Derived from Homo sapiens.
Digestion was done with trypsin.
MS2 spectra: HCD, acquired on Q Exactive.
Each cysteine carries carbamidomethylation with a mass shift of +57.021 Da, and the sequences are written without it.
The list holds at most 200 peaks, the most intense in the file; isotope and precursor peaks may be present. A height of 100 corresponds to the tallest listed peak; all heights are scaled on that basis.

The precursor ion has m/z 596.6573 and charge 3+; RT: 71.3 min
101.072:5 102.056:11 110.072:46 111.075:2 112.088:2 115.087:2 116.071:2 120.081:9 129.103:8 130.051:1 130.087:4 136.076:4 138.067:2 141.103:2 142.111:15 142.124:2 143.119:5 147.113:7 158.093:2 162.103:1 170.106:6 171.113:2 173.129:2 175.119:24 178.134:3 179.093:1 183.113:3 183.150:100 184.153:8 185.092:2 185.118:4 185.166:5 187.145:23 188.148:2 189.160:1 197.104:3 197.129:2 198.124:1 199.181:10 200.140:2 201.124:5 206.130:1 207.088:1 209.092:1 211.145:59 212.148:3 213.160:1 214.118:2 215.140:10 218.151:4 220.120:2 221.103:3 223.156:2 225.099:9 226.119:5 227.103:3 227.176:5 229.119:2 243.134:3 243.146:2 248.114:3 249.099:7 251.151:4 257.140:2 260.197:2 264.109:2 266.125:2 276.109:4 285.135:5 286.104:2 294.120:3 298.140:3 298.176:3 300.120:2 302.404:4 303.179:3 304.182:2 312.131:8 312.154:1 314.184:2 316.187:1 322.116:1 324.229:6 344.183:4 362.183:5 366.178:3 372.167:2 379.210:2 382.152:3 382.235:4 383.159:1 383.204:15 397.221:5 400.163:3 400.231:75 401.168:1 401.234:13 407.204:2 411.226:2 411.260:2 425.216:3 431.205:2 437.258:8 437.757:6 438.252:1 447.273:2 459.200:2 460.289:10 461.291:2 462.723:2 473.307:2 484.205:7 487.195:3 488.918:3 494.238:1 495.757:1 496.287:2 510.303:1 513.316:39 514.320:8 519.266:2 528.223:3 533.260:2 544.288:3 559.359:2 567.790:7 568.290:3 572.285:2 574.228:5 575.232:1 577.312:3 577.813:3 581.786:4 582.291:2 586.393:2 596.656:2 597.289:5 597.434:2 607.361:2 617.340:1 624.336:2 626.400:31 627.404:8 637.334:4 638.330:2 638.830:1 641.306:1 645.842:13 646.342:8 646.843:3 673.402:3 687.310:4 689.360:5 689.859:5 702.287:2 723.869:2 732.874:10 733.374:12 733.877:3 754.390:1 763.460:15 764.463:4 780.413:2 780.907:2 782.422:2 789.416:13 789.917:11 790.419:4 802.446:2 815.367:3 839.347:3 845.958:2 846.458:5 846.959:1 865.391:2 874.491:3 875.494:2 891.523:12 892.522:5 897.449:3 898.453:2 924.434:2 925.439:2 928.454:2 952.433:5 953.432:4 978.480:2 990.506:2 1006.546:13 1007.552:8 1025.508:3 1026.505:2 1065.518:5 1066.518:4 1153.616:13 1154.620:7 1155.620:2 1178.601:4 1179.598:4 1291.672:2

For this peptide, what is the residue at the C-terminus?
Arginine, R.

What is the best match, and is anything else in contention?
PLLSSHFDQHLLPQR (0.99)

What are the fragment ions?
101.072 [immonium Q] | 110.072 [immonium H] | 111.075 [immonium H iso1] | 112.088 [immonium R-NH3] | 120.081 [immonium F] | 158.093 [y1-NH3] | 173.129 [int LS-CO] | 175.119 [y1] | 183.113 [int LS-H2O] | 183.150 [a2] | 184.153 [a2 iso1] | 197.104 [int SH-CO] | 198.124 [int PQ-CO] | 199.181 [int LL-CO] | 201.124 [int LS] | 207.088 [int SH-H2O] | 211.145 [b2] | 212.148 [b2 iso1] | 223.156 [int HL-CO] | 225.099 [int SH] | 226.119 [int PQ] | 227.176 [int LL] | 251.151 [int HL] | 257.140 [int HF-CO] | 266.125 [int QH] | 285.135 [int HF] | 294.120 [int SSH-H2O] | 303.179 [y2] | 312.131 [int SSH] | 324.229 [b3] | 372.167 [int SHF] | 379.210 [int QHL] | 382.235 [y6^2] | 383.204 [y3-NH3] | 400.163 [int HFD] | 400.231 [y3] | 401.168 [int HFD iso1] | 401.234 [y3 iso1] | 411.260 [b4] | 425.216 [int LSSH] | 459.200 [int SSHF] | 461.291 [int HLLP] | 487.195 [int SHFD] | 488.918 [y12^3] | 494.238 [int DQHL] | 496.287 [y4-NH3] | 513.316 [y4] | 514.320 [y4 iso1] | 528.223 [int HFDQ] | 577.312 [y9^2] | 577.813 [y9^2 iso1] | 581.786 [b10^2] | 582.291 [b10^2 iso1] | 596.656 [parent^3] | 617.340 [b6-H2O] | 626.400 [y5] | 627.404 [y5 iso1] | 637.334 [y10-NH3^2] | 645.842 [y10^2] | 646.342 [y10^2 iso1] | 646.843 [y10^2 iso2] | 689.360 [y11^2] | 689.859 [y11^2 iso1] | 723.869 [y12-H2O^2] | 732.874 [y12^2] | 733.374 [y12^2 iso1] | 733.877 [y12^2 iso2] | 763.460 [y6] | 764.463 [y6 iso1] | 780.413 [y13-H2O^2] | 780.907 [y13-NH3^2] | 782.422 [b7] | 789.416 [y13^2] | 789.917 [y13^2 iso1] | 790.419 [y13^2 iso2] | 845.958 [y14^2] | 846.458 [y14^2 iso1] | 846.959 [y14^2 iso2] | 874.491 [y7-NH3] | 875.494 [y7-NH3 iso1] | 891.523 [y7] | 892.522 [y7 iso1] | 897.449 [b8] | 898.453 [b8 iso1] | 1006.546 [y8] | 1007.552 [y8 iso1] | 1025.508 [b9] | 1026.505 [b9 iso1] | 1153.616 [y9] | 1154.620 [y9 iso1] | 1155.620 [y9 iso2]